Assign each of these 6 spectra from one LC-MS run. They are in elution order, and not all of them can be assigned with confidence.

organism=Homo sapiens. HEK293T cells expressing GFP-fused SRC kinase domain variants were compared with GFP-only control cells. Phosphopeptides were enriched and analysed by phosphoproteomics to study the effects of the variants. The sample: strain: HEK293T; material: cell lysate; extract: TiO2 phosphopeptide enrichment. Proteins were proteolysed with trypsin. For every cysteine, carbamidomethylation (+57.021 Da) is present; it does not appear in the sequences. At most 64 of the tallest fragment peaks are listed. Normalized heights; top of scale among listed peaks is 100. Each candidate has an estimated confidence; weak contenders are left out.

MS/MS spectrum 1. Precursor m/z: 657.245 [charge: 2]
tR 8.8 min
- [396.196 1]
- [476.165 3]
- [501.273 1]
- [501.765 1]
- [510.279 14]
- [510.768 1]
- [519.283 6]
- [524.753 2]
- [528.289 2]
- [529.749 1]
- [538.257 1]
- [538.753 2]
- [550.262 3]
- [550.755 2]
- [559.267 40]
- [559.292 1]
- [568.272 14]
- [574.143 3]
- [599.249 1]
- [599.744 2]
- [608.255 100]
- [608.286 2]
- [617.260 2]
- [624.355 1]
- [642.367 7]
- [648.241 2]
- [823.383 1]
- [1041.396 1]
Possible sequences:
1. S(ph)RS(ph)T(ph)PVRDR [fairly confident, 95%]
Cleavages seen: 2 of 8
Matched peaks: 524.753 y8-H3PO4++; 528.289 y4-NH3; 574.143 b4-H3PO4; 608.255 parent-H3PO4++; 624.355 y5-H2O; 642.367 y5; 648.241 parent-H2O++; 823.383 y6; 1041.396 b8-H3PO4

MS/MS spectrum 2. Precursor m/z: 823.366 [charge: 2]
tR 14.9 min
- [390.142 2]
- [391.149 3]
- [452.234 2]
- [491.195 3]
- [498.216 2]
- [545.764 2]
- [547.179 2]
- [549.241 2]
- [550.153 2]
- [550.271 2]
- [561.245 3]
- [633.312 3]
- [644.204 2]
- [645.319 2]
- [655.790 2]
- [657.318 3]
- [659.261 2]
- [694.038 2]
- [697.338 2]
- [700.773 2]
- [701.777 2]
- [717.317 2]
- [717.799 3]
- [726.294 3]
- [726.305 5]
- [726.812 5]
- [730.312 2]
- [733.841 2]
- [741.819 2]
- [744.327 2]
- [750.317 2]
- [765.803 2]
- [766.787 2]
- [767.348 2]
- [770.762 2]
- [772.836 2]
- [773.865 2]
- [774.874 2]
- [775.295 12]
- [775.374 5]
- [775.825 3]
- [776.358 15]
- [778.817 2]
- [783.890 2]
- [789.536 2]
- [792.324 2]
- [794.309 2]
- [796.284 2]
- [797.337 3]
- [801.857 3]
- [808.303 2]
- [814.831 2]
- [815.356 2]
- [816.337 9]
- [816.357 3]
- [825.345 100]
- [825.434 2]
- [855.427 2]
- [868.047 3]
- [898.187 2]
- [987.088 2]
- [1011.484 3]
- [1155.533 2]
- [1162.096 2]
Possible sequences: not identified

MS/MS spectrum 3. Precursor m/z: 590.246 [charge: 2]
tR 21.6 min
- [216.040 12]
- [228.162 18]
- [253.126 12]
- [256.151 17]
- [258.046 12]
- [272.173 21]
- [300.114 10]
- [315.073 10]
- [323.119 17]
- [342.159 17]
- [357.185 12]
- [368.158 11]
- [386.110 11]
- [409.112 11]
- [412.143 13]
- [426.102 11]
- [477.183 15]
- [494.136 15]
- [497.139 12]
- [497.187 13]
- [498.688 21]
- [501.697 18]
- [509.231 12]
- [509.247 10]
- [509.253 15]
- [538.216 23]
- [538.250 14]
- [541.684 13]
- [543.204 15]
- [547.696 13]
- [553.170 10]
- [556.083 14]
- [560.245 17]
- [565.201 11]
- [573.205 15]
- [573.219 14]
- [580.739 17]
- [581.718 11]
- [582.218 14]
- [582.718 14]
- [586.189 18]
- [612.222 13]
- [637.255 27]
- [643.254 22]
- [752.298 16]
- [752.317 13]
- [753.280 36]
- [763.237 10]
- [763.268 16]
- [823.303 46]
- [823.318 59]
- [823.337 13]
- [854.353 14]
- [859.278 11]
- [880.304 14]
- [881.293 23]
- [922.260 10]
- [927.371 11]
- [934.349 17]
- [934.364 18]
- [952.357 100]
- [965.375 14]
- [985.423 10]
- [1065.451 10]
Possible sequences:
1. NLEAY(ph)AANPH [confident, 99%]
Cleavages seen: 5 of 9
Matched peaks: 253.126 y2; 509.247 y5; 823.318 y7; 927.371 b8; 934.349 y8-H2O; 952.357 y8; 1065.451 y9

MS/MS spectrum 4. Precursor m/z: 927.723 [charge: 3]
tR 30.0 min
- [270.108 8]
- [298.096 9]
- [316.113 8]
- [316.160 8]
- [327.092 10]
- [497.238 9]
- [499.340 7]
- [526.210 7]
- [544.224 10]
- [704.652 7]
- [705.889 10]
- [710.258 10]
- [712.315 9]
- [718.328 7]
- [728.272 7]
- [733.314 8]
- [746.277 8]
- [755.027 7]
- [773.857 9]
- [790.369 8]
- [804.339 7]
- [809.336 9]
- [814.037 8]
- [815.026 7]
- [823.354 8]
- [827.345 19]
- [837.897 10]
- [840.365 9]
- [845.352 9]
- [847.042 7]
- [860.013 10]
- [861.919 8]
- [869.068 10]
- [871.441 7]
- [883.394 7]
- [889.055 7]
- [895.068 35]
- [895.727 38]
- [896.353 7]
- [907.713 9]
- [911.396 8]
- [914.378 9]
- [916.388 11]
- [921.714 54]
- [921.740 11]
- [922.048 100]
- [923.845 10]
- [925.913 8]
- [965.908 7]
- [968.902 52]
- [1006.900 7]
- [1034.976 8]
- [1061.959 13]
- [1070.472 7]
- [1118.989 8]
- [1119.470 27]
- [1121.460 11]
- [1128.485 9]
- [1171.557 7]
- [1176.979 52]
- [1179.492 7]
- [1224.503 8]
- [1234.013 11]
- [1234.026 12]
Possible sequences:
1. EDALDDSVSSSS(ph)VHAS(ph)PLASS(ph)PVRK [doubtful, 20%]
2. EDALDDSVSSSSVHAS(ph)PLAS(ph)S(ph)PVRK [doubtful, 20%]
3. EDALDDSVSSS(ph)SVHAS(ph)PLASS(ph)PVRK [doubtful, 5%]
4. EDALDDSVSSSS(ph)VHAS(ph)PLAS(ph)SPVRK [doubtful, 5%]
5. something else [tentative, 50%]
Matched peaks under the best match: 316.113 b3; 499.340 y4; 526.210 b5-H2O; 544.224 b5; 728.272 b7-H2O; 746.277 b7; 827.345 b8-H2O; 845.352 b8; 895.068 parent-H3PO4+++; 914.378 b9-H2O; 916.388 y16-H2O++; 921.714 parent-H2O+++; 922.048 parent-NH3+++; 965.908 b19-H3PO4++; 968.902 y17++; 1061.959 y19++; 1070.472 y20-H3PO4++; 1119.470 y20++; 1176.979 y21++; 1224.503 y22-H2O++

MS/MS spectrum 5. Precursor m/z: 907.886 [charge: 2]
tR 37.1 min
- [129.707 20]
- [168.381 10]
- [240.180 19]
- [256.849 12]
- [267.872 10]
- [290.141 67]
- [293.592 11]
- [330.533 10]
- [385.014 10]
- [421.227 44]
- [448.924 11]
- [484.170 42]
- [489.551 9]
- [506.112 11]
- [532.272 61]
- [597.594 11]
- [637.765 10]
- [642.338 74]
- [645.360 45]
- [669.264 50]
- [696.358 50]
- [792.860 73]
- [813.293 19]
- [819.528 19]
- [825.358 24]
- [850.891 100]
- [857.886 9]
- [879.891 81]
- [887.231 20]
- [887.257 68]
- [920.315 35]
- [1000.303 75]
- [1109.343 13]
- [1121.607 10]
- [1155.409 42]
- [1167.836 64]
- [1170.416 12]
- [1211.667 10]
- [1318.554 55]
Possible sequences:
1. CADSNS(ph)GDIAVIEEVR [doubtful, 30%]
2. CADS(ph)NSGDIAVIEEVR [doubtful, 15%]
3. something else [tentative, 55%]
Matched peaks under the best match: 532.272 y4; 642.338 y12-H3PO4++; 645.360 y5; 887.231 b8; 1000.303 b9; 1170.416 b11

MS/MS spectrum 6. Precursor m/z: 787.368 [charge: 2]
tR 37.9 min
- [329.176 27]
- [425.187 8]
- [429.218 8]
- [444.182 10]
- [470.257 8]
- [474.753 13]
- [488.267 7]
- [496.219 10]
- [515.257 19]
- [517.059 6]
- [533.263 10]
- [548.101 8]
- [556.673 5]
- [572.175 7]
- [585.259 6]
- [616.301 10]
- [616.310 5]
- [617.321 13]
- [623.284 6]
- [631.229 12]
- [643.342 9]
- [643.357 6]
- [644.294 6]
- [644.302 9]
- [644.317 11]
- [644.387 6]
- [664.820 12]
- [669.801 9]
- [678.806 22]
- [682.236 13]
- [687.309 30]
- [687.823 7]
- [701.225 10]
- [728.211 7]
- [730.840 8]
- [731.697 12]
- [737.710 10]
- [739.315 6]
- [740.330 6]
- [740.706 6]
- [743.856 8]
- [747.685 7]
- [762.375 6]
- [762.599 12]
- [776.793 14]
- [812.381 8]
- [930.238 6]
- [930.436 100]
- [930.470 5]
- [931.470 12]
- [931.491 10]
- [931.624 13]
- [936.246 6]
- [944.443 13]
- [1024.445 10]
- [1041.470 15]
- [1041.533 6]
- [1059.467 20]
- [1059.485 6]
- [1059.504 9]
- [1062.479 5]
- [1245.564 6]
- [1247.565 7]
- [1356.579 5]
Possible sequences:
1. SLQWEPAY(ph)GTLTK [confident, 98%]
Cleavages seen: 6 of 12
Matched peaks: 329.176 b3; 515.257 b4; 616.310 a5; 623.284 y10++; 644.302 b5; 678.806 y11-NH3++; 687.309 y11++; 743.856 y12++; 812.381 b7; 930.436 y8; 1041.470 y9-H2O; 1059.467 y9; 1245.564 y10; 1356.579 y11-NH3